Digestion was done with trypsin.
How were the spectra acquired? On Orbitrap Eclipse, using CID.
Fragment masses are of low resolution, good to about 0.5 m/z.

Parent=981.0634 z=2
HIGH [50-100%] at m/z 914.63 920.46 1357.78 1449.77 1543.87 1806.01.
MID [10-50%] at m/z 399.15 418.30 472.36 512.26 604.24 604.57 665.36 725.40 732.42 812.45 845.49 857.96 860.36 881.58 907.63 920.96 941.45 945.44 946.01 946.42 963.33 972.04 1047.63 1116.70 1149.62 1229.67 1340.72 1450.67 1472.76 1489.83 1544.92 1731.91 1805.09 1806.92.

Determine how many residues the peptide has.
It has 15 residues.

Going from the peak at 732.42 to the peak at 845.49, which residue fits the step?
Between the peaks lies a gap of 113.07, matching leucine or isoleucine (L/I), for which the residue mass is 113.08.

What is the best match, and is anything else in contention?
(+304.21)-IADQISDTILDALLR
Confidence: 99%

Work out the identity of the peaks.
418.30 (b(1)), 472.36 (y(4)), 604.24 (b(3)), 732.42 (b(4)), 845.49 (b(5)), 914.63 (y(8)), 972.04 (precursor-H2O(2+)), 1047.63 (b(7)), 1116.70 (y(10)), 1229.67 (y(11)), 1340.72 (y(12)-NH3), 1357.78 (y(12)), 1472.76 (y(13) or b(11)-NH3), 1489.83 (b(11)), 1543.87 (y(14)), 1544.92 (y(14) iso1)

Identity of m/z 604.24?
That peak, m/z 604.24, is b(3): the first 3 residues (IAD), charge 1+.